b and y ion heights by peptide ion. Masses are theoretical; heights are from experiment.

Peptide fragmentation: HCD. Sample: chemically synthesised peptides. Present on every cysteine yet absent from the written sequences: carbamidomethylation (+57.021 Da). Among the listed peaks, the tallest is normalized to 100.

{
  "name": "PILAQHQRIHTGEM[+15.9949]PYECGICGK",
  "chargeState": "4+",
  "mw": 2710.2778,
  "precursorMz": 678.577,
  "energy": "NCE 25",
  "mz": [147.113, 204.134, 211.144, 324.228, 347.654, 364.165, 412.175, 451.590, 477.249, 494.604, 534.270, 542.234, 543.616, 575.967, 597.846, 615.751, 630.321, 673.335, 676.881, 694.301, 726.679, 741.402, 745.686, 796.693, 814.920, 823.344, 834.388, 836.724, 872.082, 944.978, 986.407, 1009.499, 1083.460, 1118.025, 1174.567],
  "height": [1, 7, 11, 3, 5, 15, 2, 2, 3, 10, 19, 40, 100, 7, 7, 3, 13, 30, 2, 51, 8, 18, 2, 7, 96, 67, 32, 2, 5, 9, 7, 10, 30, 5, 2],
  "annotation": ["y_1", "y_2", "b_2", "b_3", "y_6^2+", "y_3", "y_7^2+", "b_12^3+", "y_4", "b_13^3+", "y_5", "y_9^2+", "b_14^3+", "b_15^3+", "b_10^2+", "y_10^2+", "b_16^3+", "b_17^3+", "b_12^2+", "y_6", "b_18^3+", "b_13^2+", "b_19^3+", "y_20^3+", "b_14^2+", "y_7", "y_21^3+", "b_21^3+", "y_22^3+", "b_16^2+", "y_8", "b_17^2+", "y_9", "b_19^2+", "b_20^2+"]
}

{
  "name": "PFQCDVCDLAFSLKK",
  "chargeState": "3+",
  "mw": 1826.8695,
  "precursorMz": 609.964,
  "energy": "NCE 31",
  "mz": [147.113, 245.128, 275.208, 311.700, 347.218, 373.187, 388.292, 403.760, 461.274, 475.324, 533.218, 541.289, 590.823, 622.392, 648.245, 693.429, 728.352, 747.313, 792.381, 806.513, 865.916, 907.344, 921.540, 1022.371, 1081.571, 1135.455, 1180.639, 1206.492, 1295.666, 1455.697],
  "height": [15, 20, 24, 7, 12, 29, 12, 10, 8, 37, 14, 15, 10, 88, 93, 100, 15, 56, 11, 33, 23, 5, 49, 85, 43, 4, 3, 5, 6, 5],
  "annotation": ["y_1", "b_2", "y_2", "y_5^2+", "y_6^2+", "b_3", "y_3", "y_7^2+", "y_8^2+", "y_4", "b_4", "y_9^2+", "y_10^2+", "y_5", "b_5", "y_6", "y_12^2+", "b_6", "y_13^2+", "y_7", "y_14^2+", "b_7", "y_8", "b_8", "y_9", "b_9", "y_10", "b_10", "y_11", "y_12"]
}

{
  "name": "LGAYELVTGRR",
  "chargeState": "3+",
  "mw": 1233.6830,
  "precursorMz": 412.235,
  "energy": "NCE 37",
  "mz": [171.113, 175.119, 242.150, 245.148, 294.682, 331.220, 351.224, 388.242, 415.746, 489.289, 497.277, 532.796, 534.256, 561.307, 588.358, 701.442, 830.484],
  "height": [53, 99, 7, 7, 11, 2, 50, 10, 29, 32, 46, 30, 4, 100, 30, 20, 13],
  "annotation": ["b_2", "y_1", "b_3", "y_4^2+", "y_5^2+", "y_2", "y_6^2+", "y_3", "y_7^2+", "y_4", "y_8^2+", "y_9^2+", "b_5", "y_10^2+", "y_5", "y_6", "y_7"]
}